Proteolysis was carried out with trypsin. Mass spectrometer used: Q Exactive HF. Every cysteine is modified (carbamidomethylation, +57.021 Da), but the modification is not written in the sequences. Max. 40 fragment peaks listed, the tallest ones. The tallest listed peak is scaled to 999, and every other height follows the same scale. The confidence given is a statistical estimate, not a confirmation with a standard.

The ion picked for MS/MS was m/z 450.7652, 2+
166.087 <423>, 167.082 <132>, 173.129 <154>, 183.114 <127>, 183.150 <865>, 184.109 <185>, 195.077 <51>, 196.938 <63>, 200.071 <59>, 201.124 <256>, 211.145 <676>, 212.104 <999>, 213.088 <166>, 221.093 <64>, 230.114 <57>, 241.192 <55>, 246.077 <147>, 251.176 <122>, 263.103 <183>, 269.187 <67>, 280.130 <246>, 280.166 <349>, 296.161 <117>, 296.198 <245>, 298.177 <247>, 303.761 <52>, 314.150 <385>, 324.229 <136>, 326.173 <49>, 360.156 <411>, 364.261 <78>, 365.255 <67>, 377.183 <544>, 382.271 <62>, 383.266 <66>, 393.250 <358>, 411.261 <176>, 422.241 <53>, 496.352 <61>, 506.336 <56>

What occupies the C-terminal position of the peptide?
The residue is phenylalanine (F).

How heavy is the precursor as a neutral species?
Multiplying (m/z − 1.00728) by 2 gives a neutral mass of 899.516 Da.

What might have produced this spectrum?
ISLPLPNF - 0.98

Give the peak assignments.
y1 166.087; a2 173.129; b2-H2O 183.114; b2 201.124; y2-NH3 263.103; y2 280.130; SLP-H2O internal 280.166; b3-H2O 296.198; SLP internal 298.177; LPL internal 324.229; y3-NH3 360.156; y3 377.183; a4 383.266; b4-H2O 393.250; b4 411.261; PLPN internal 422.241; b5-H2O 506.336